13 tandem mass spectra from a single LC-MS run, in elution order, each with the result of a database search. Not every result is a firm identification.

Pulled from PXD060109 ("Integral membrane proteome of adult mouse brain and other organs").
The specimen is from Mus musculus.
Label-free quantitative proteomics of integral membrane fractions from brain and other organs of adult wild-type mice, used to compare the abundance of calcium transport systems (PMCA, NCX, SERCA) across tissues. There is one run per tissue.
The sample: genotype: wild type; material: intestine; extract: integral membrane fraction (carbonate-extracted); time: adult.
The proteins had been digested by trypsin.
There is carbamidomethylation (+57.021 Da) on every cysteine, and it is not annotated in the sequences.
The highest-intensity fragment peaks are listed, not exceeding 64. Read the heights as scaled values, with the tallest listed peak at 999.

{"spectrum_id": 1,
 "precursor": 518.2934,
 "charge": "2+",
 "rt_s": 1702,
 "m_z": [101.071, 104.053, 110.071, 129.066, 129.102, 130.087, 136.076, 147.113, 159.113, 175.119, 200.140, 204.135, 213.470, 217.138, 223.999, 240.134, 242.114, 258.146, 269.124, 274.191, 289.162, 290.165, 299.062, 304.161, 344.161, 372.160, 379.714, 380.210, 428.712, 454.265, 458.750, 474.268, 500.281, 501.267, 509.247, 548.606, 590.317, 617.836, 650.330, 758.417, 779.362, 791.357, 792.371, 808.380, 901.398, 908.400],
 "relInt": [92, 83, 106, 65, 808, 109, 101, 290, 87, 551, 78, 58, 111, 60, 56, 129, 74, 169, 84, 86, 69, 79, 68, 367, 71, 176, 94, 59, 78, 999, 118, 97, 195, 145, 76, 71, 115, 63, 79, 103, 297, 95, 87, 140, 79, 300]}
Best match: unassigned
Neutral mass: 1034.572 Da

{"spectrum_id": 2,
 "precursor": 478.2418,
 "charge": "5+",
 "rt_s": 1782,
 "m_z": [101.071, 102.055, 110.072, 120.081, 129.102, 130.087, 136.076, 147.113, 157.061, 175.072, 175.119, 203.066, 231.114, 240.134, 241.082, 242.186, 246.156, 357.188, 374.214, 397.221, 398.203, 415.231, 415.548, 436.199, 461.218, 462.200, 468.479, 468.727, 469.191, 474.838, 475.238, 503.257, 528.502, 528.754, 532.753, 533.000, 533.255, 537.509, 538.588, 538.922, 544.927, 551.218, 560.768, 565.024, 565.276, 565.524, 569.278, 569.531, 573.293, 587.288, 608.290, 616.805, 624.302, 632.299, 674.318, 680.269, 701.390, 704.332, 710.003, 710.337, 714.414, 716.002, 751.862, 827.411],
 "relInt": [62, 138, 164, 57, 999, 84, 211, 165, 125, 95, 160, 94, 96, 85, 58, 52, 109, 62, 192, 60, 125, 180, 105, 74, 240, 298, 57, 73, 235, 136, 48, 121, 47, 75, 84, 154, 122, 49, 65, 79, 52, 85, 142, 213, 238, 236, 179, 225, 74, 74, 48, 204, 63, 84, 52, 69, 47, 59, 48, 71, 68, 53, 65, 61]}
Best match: none found
Neutral mass: 2386.173 Da

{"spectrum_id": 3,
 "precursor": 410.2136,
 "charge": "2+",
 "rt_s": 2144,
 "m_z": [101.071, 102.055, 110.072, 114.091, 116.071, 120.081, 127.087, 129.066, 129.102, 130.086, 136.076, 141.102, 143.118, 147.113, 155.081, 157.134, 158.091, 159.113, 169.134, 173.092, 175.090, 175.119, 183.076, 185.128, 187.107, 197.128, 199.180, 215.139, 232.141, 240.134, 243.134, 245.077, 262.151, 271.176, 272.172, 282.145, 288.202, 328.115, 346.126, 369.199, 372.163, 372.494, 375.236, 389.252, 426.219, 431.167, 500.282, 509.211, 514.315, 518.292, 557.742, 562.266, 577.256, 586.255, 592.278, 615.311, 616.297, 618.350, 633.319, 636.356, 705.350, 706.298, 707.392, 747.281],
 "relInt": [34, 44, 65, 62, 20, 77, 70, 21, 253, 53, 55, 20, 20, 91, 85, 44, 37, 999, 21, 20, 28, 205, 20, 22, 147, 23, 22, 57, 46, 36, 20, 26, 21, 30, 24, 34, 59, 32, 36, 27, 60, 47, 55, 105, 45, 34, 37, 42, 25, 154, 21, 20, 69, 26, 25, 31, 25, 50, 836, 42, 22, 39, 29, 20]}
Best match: SVDETLR
Match confidence: strong, 90%
Alternative assignments: none in contention
Monoisotopic mass: 818.4134 Da | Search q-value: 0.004 | From protein: Peroxiredoxin-4 (Prdx4, O08807) | Protein positions: 227-233 | Neutral mass: 818.413 Da
Ion assignments: {"y1": 175.119, "y2": 288.202, "y3": 389.252, "y4": 518.292, "y5": 633.319, "b2": 187.107, "y1-NH3": 158.091, "y2-NH3": 271.176, "y4-H2O": 500.282, "y5-H2O": 615.311, "y5-NH3": 616.297, "a2": 159.113, "internal-TL-H2O": 197.128, "internal-TL": 215.139, "internal-DE": 245.077, "internal-DET-H2O": 328.115, "internal-DET": 346.126, "immonium E": 102.055}

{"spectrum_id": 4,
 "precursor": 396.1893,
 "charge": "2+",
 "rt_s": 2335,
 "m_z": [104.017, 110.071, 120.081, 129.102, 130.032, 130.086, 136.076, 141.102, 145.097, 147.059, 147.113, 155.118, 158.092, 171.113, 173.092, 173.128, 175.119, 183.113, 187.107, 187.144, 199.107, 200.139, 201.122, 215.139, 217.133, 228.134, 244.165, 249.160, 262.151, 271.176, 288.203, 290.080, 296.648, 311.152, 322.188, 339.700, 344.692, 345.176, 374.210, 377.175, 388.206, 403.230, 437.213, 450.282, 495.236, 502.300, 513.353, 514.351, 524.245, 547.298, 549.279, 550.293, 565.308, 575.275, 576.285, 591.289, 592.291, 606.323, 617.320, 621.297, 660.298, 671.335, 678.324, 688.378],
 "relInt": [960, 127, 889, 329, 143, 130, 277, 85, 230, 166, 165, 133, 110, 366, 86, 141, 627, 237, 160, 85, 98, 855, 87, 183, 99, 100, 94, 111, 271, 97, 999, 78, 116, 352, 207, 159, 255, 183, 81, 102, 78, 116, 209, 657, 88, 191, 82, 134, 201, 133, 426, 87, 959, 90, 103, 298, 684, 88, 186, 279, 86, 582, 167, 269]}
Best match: unknown
Neutral mass: 790.364 Da

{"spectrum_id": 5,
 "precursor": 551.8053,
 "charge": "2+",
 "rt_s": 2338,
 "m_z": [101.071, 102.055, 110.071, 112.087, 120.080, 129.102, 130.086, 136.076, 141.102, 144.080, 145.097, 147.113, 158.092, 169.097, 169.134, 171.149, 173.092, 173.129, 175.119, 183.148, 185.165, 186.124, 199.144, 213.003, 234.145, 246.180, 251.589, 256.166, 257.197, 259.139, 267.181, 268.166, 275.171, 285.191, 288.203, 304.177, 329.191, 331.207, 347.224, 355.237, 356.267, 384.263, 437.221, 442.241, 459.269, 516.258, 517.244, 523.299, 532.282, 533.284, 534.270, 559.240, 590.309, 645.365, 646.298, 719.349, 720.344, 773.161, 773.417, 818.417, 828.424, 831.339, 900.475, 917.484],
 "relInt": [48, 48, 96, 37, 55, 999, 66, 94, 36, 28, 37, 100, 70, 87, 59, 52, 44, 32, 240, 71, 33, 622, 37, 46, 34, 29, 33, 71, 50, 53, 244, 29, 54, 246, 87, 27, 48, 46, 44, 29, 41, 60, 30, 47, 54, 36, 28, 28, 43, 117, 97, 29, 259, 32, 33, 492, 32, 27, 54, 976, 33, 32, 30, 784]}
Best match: GKVVEMQGVR
Match confidence: very strong, 99%
Alternative assignments: none in contention
Monoisotopic mass: 1101.5965 Da | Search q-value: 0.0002 | Neutral mass: 1101.596 Da
Ion assignments: {"y1": 175.119, "y3": 331.207, "y4": 459.269, "y5": 590.309, "y6": 719.349, "y7": 818.417, "y8": 917.484, "y9 2+": 523.299, "b2": 186.124, "b3": 285.191, "b4": 384.263, "y1-NH3": 158.092, "y4-NH3": 442.241, "b2-NH3": 169.097, "b3-H2O": 267.181, "b3-NH3": 268.166, "a3": 257.197, "a4": 356.267, "internal-VV-CO": 171.149, "internal-VV": 199.144, "immonium Q": 101.071, "immonium E": 102.055, "immonium R-NH3": 112.087}

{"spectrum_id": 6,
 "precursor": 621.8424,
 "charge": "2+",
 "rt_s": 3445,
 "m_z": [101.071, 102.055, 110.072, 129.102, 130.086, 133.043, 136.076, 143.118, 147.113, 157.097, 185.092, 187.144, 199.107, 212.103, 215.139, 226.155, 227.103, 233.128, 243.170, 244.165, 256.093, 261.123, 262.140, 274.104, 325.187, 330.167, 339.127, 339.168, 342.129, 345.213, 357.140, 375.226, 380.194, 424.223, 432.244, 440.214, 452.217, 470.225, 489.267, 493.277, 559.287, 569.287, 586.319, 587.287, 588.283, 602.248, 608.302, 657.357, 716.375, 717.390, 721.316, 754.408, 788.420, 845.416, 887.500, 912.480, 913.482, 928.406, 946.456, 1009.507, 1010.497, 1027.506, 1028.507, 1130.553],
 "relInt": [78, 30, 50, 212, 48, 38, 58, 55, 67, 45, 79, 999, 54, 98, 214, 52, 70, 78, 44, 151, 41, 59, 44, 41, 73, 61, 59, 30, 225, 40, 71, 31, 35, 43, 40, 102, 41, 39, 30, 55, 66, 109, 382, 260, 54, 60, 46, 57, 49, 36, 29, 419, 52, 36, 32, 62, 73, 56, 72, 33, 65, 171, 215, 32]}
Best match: no peptide assigned
Neutral mass: 1241.670 Da
Some peaks fit a peptide that may have been co-isolated: TLDGTPAPNIDK/2 at m/z 621.32, with y1 147.113, b2 215.139, y2 262.140, b3 330.167, y3 375.226, y4 489.267, y5 586.319, y6 657.357, y7 754.408, y9 912.480, y10 1027.506

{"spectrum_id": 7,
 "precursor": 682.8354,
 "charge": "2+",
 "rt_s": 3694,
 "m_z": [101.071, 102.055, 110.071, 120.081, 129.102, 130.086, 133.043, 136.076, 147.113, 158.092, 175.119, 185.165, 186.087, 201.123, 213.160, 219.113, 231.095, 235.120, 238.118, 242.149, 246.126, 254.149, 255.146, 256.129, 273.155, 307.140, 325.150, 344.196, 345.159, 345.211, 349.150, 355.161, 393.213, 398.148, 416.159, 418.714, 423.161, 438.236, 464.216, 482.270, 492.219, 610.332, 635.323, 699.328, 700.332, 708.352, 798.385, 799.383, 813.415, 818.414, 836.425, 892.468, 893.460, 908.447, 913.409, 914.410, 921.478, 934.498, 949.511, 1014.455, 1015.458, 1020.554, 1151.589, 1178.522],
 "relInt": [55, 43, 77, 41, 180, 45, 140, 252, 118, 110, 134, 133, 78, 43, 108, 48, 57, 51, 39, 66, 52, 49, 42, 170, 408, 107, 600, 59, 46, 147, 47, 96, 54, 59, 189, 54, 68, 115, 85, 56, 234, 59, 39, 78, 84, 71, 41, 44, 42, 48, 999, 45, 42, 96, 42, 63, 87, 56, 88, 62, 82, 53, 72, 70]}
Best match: no reliable match
Neutral mass: 1363.656 Da

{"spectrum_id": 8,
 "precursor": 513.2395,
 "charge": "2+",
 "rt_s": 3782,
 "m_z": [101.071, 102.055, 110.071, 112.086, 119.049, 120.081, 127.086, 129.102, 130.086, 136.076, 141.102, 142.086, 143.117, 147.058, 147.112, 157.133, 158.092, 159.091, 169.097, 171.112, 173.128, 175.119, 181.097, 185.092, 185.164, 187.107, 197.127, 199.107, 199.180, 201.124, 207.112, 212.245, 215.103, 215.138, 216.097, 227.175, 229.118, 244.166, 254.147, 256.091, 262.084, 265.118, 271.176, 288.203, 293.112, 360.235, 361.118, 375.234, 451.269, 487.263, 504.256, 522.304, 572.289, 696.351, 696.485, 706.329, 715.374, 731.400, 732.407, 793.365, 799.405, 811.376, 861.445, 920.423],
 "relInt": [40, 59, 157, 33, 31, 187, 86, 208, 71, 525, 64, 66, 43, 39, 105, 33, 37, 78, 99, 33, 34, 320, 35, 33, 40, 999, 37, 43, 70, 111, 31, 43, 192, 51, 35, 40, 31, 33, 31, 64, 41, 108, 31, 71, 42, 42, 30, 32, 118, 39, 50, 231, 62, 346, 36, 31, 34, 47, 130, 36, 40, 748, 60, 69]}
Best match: unknown
Neutral mass: 1024.464 Da

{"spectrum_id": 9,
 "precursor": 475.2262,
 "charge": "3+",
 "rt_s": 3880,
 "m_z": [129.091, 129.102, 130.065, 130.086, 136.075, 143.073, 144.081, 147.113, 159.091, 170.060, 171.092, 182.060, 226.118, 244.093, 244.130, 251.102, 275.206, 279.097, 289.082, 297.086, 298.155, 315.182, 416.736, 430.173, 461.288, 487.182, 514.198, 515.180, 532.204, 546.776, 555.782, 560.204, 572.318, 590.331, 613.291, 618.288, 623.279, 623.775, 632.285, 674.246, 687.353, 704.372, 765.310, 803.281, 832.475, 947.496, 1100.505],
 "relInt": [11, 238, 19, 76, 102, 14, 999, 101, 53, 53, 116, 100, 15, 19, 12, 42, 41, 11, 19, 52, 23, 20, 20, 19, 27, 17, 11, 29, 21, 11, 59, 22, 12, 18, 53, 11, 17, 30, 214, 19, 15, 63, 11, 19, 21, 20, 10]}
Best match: unidentified
Neutral mass: 1422.657 Da

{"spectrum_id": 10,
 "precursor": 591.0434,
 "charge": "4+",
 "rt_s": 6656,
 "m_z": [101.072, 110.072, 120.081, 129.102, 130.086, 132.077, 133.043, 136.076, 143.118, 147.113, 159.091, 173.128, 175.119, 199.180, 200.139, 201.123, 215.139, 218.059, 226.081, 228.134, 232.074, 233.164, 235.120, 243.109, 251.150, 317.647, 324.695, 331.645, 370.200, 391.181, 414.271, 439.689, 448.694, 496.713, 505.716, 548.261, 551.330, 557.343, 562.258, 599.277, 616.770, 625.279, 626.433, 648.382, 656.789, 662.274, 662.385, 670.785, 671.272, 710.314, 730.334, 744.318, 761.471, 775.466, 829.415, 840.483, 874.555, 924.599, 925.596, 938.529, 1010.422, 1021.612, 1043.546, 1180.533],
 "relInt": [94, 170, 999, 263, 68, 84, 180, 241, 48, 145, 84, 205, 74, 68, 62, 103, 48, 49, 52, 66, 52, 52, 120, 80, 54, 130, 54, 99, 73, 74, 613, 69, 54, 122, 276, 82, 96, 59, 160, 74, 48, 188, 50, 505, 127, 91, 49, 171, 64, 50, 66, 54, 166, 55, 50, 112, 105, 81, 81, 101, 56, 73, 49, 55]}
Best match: not identified
Neutral mass: 2360.144 Da

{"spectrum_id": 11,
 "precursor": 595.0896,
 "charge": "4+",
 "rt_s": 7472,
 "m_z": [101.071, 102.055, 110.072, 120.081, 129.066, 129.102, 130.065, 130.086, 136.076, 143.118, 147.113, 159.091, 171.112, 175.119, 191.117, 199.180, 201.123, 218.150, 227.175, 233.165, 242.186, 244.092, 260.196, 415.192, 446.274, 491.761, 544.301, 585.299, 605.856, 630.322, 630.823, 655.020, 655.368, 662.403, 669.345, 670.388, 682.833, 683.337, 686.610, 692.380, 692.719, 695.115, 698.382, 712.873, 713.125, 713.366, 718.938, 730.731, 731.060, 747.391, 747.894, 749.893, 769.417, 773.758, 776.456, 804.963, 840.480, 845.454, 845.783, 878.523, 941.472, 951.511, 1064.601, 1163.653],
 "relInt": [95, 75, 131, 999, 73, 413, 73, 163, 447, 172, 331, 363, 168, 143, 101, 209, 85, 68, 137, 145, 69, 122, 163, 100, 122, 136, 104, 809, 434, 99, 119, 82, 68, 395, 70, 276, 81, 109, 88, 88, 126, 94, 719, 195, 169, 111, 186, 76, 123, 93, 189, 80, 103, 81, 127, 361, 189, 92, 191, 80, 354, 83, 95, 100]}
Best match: REELGLAGDLILRPNNGIWIK
Match confidence: very strong, 99%
Alternative assignments: none in contention
Monoisotopic mass: 2376.3278 Da | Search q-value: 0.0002 | Neutral mass: 2376.329 Da
Ion assignments: {"y1": 147.113, "y2": 260.196, "y3": 446.274, "y10 2+": 605.856, "y11 2+": 662.403, "y12 2+": 718.938, "y13 2+": 776.456, "y14 2+": 804.963, "y15 2+": 840.480, "b3": 415.192, "b5": 585.299, "b6": 698.382, "b7": 769.417, "b9": 941.472, "y1-H2O": 129.102, "y1-NH3": 130.086, "y2-H2O": 242.186, "a6": 670.388, "internal-AG-CO": 101.071, "internal-AG": 129.066, "internal-LG-CO": 143.118, "internal-LG": 171.112, "internal-LI-CO": 199.180, "internal-LI": 227.175, "internal-AGD": 244.092, "immonium E": 102.055, "immonium W": 159.091}

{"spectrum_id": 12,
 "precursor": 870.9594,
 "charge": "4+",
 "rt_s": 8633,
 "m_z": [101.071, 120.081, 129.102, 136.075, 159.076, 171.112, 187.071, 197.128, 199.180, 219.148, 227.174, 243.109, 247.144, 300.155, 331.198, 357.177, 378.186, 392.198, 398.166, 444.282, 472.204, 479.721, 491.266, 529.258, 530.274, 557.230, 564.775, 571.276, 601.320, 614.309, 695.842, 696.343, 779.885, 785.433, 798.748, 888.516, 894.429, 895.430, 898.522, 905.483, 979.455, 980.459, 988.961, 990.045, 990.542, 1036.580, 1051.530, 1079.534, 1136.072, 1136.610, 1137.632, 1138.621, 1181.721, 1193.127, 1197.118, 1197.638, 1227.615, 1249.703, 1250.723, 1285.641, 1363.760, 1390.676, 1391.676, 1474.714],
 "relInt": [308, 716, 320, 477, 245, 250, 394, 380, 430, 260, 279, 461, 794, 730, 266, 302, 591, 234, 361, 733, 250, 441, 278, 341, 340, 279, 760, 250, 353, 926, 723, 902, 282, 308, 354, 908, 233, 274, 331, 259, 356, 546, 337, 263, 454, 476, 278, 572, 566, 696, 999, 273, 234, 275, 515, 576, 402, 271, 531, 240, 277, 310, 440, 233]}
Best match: unknown
Neutral mass: 3479.808 Da

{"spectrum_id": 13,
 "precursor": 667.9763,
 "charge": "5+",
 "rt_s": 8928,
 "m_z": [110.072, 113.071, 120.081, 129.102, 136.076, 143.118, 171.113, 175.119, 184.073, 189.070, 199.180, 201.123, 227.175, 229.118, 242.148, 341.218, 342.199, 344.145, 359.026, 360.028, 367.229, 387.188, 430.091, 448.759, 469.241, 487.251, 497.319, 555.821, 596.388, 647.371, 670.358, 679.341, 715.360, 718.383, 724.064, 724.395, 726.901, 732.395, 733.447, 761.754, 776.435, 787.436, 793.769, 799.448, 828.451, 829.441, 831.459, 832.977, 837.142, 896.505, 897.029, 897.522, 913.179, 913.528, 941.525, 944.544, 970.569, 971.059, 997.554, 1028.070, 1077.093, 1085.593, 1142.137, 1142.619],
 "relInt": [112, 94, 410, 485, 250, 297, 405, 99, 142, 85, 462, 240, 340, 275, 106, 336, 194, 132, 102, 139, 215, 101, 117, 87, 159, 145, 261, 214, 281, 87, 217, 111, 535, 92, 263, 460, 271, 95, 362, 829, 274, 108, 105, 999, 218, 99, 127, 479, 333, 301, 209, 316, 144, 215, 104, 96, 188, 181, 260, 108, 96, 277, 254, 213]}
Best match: unassigned
Neutral mass: 3334.845 Da